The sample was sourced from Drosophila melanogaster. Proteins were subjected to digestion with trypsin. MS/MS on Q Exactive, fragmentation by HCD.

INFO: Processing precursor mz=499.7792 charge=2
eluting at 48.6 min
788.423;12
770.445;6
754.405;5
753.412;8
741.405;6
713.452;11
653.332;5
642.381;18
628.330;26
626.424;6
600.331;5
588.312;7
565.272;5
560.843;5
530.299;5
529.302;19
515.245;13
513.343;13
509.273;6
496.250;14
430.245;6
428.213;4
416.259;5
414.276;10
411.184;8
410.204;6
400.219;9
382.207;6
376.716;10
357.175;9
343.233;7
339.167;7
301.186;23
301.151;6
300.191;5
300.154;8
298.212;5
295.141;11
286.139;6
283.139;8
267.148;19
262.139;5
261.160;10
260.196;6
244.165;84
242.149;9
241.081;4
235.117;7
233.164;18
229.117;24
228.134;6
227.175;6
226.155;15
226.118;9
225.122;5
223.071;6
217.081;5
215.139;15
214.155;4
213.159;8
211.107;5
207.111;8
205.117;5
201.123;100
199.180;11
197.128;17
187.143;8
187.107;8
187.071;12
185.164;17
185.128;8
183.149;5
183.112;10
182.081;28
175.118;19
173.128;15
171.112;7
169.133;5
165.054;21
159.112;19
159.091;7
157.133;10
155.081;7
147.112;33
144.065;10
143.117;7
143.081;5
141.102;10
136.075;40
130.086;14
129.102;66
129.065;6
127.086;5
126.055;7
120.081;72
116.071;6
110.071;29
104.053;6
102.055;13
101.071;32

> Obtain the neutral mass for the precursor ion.
Evaluating 2 × (m/z − 1.00728) gives 997.544 Da.

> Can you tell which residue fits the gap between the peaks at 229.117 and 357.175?
The two peaks differ by 128.058; this matches glutamine (Q), residue mass 128.059.

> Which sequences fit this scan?
DLQLGEVPK (secure, 99%)

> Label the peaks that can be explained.
a2: 201.123
y2: 244.165
y1-H2O: 129.102
y1: 147.112
Q immonium: 101.071
b2: 229.117
y5: 529.302
y6: 642.381
y2-H2O: 226.155
y1-NH3: 130.086
E immonium: 102.055
y7-H2O^2+: 376.716
b3: 357.175
int(LGE): 300.154
y7-NH3: 753.412
y3: 343.233
b3-H2O: 339.167
int(GEV): 286.139
b5-H2O: 509.273
y7: 770.445
b2-H2O: 211.107
int(QLGE): 428.213

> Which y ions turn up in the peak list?
y1, y2, y3, y5, y6 and y7.

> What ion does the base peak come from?
Ion: a2. m/z: 201.123. Corresponds to the first 2 residues (DL), charge 1+, minus CO.

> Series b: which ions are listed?
b2 and b3.